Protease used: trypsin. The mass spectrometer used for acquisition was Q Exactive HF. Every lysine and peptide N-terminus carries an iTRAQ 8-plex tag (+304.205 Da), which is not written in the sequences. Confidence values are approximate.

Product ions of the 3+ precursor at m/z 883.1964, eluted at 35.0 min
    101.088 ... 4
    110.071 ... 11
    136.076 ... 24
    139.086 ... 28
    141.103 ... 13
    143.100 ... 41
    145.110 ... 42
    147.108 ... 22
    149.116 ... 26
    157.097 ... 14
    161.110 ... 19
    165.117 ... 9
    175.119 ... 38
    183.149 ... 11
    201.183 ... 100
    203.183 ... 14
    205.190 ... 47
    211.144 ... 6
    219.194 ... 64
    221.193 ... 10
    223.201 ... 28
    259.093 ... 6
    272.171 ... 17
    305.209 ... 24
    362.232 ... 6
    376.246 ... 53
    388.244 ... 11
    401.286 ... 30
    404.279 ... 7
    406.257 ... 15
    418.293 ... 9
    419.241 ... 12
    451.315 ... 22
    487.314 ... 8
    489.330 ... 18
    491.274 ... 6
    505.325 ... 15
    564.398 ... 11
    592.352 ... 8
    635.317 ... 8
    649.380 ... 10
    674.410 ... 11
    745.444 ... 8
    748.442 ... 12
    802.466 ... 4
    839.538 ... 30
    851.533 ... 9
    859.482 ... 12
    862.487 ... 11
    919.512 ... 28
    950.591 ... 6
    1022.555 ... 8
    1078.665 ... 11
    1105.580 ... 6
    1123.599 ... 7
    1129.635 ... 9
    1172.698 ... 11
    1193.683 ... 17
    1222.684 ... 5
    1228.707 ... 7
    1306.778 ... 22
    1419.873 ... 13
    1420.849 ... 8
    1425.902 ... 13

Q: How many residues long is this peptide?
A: 21 residues in total.

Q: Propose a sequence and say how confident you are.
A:
#1 ALGGAAGGYTVGPKPLIDLLR (confident)

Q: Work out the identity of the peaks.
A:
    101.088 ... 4 ?
    110.071 ... 11 ?
    136.076 ... 24 imm. Y
    139.086 ... 28 ?
    141.103 ... 13 ?
    143.100 ... 41 ?
    145.110 ... 42 ?
    147.108 ... 22 ?
    149.116 ... 26 ?
    157.097 ... 14 ?
    161.110 ... 19 ?
    165.117 ... 9 ?
    175.119 ... 38 y1
    183.149 ... 11 ?
    201.183 ... 100 ?
    203.183 ... 14 ?
    205.190 ... 47 ?
    211.144 ... 6 ?
    219.194 ... 64 ?
    221.193 ... 10 ?
    223.201 ... 28 ?
    259.093 ... 6 ?
    272.171 ... 17 ?
    305.209 ... 24 intact tag
    362.232 ... 6 ?
    376.246 ... 53 b1
    388.244 ... 11 ?
    401.286 ... 30 y3
    404.279 ... 7 ?
    406.257 ... 15 ?
    418.293 ... 9 ?
    419.241 ... 12 ?
    451.315 ... 22 ?
    487.314 ... 8 ?
    489.330 ... 18 b2
    491.274 ... 6 ?
    505.325 ... 15 ?
    564.398 ... 11 ?
    592.352 ... 8 ?
    635.317 ... 8 ?
    649.380 ... 10 ?
    674.410 ... 11 b5
    745.444 ... 8 b6
    748.442 ... 12 ?
    802.466 ... 4 b7
    839.538 ... 30 y7
    851.533 ... 9 ?
    859.482 ... 12 b8
    862.487 ... 11 ?
    919.512 ... 28 ?
    950.591 ... 6 ?
    1022.555 ... 8 b9
    1078.665 ... 11 ?
    1105.580 ... 6 b10-H2O
    1123.599 ... 7 b10
    1129.635 ... 9 ?
    1172.698 ... 11 ?
    1193.683 ... 17 ?
    1222.684 ... 5 b11
    1228.707 ... 7 b20-NH3++
    1306.778 ... 22 ?
    1419.873 ... 13 ?
    1420.849 ... 8 ?
    1425.902 ... 13 y10